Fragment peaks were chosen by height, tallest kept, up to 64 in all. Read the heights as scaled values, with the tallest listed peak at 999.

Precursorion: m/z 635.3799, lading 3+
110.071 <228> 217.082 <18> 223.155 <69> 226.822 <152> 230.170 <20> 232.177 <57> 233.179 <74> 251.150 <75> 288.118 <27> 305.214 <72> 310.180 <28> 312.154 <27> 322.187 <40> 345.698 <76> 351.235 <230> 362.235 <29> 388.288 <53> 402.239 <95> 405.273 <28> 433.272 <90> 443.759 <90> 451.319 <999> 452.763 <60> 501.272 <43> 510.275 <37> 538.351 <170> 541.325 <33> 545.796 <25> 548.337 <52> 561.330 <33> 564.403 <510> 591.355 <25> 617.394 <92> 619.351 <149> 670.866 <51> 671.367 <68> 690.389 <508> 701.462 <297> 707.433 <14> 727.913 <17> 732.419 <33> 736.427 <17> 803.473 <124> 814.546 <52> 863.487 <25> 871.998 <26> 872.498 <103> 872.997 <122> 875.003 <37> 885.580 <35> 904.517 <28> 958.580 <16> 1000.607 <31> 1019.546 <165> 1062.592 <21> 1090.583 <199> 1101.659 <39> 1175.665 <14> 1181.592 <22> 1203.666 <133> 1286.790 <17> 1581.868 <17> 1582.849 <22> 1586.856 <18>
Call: [TMTpro]-GAWALTDALHIK[TMTpro]
Confidence: high, 99%
Calculated monoisotopic mass: 1903.1177 Da
Precursor error: +0.1 ppm
Intensity explained: 72%
Bonds covered: 11 of 11
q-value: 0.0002
Neutral mass: 1903.118 Da
Labelled peaks: 451.32 (y1); 564.40 (y2); 701.46 (y3); 351.24 (y3 2+); 814.55 (y4); 885.58 (y5); 1000.61 (y6); 1101.66 (y7); 736.43 (y10 2+); 362.24 (b1); 433.27 (b2); 619.35 (b3); 690.39 (b4); 803.47 (b5); 904.52 (b6); 1019.55 (b7); 1090.58 (b8); 1203.67 (b9); 670.87 (b10 2+); 727.91 (y10-NH3 2+); 405.27 (a2); 591.36 (a3); 1062.59 (a8); 1175.67 (a9); 217.08 (internal TD); 223.16 (internal LH-CO); 251.15 (internal LH); 288.12 (internal TDA); 322.19 (internal ALH); 110.07 (immonium H); 305.21 (whole tag); 671.37 (b10 2+ iso1)

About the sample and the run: Proteins were cut into peptides with trypsin. The instrument used was Orbitrap Fusion Lumos.